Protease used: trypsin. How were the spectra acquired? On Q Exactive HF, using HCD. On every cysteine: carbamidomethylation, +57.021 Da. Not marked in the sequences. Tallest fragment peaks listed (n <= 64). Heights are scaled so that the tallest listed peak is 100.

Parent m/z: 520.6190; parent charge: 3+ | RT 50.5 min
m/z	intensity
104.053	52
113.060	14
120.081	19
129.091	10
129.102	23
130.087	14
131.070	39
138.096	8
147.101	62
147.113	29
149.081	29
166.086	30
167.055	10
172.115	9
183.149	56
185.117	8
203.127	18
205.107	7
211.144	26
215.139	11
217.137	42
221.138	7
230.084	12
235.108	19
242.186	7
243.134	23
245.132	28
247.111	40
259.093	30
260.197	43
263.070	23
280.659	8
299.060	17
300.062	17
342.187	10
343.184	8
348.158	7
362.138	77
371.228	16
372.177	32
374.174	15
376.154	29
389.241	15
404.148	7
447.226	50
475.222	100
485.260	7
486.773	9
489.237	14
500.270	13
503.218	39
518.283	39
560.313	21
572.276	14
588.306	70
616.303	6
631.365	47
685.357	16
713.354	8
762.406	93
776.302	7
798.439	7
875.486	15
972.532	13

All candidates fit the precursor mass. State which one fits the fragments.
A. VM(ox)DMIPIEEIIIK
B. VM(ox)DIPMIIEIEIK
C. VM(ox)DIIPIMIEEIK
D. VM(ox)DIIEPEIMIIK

(C)
Matched b and y ions stand at 4 for A, 8 for B, 15 for C and 8 for D.

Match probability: 99%
Fragment annotation:
- 104.053: imm. M
- 129.102: y1-H2O
- 130.087: y1-NH3
- 147.113: y1
- 183.149: internal IP-CO
- 211.144: internal IP
- 215.139: internal IE-CO
- 217.137: internal IM-CO
- 242.186: y2-H2O
- 243.134: internal IE
- 245.132: internal IM
- 247.111: b2
- 259.093: internal EE
- 260.197: y2
- 263.070: internal M(ox)D
- 342.187: internal PIM
- 362.138: b3
- 371.228: y3-H2O
- 372.177: internal IEE
- 374.174: internal MIE
- 376.154: internal M(ox)DI
- 389.241: y3
- 447.226: a4
- 475.222: b4
- 485.260: internal IEEI
- 486.773: y8 2+
- 489.237: internal M(ox)DII
- 500.270: y4-H2O
- 503.218: internal MIEE
- 518.283: y4
- 560.313: a5
- 588.306: b5
- 631.365: y5
- 685.357: b6
- 713.354: internal PIMIEE
- 762.406: y6
- 798.439: b7
- 875.486: y7
- 972.532: y8